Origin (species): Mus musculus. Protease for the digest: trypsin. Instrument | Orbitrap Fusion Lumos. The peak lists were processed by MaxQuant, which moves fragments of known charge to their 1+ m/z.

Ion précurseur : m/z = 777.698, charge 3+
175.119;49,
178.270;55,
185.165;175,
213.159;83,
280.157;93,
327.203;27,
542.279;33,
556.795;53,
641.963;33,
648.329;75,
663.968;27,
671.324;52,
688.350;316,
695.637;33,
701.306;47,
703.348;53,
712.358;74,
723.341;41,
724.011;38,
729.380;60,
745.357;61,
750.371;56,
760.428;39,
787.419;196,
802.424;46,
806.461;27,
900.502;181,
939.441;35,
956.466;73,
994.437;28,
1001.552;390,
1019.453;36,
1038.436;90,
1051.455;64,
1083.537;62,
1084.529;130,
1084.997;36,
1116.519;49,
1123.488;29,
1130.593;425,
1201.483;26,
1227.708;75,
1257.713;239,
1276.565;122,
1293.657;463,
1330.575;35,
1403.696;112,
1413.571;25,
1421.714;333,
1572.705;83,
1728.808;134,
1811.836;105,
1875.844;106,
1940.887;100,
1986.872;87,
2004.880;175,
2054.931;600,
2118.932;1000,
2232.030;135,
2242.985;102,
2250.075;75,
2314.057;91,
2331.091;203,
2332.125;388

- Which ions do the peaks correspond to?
  175.119: y1 +R; 280.157: y4²⁺ +NNR; 688.350: y5 +E; 787.419: y6 +V; 900.502: y7 +L; 1001.552: y8 +T; 1130.593: y9 +E; 1293.657: y10 +Y; 1421.714: y11 +Q; 1572.705: y12 +C[Trioxidation]; 1728.808: y13 +R; 1875.844: y14 +M[Oxidation]; 2004.880: y15 +E; 2118.932: y16 +N; 2232.030: y17 +L; 1116.519: y17²⁺; 213.159: b2 +VL; 327.203: b3 +N; 1038.436: b8; 542.279: y4-NH3; 671.324: y5-NH3; 556.795: y9-H2O²⁺; 1403.696: y11-H2O; 1940.887: y15-CH4SO; 1986.872: y15-H2O; 994.437: y15-NH3²⁺; 2054.931: y16-CH4SO; 1051.455: y16-NH3²⁺; 1413.571: b11-H2O; 185.165: a2; 2331.091: parent

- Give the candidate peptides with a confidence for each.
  {"VLNEM[Oxidation]RC[Trioxidation]QYETLVENNRR": "90%"}

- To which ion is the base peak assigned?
  Peak m/z 2118.932 -> y16: the last 16 residues (NEMRCQYETLVENNRR), charge 1+.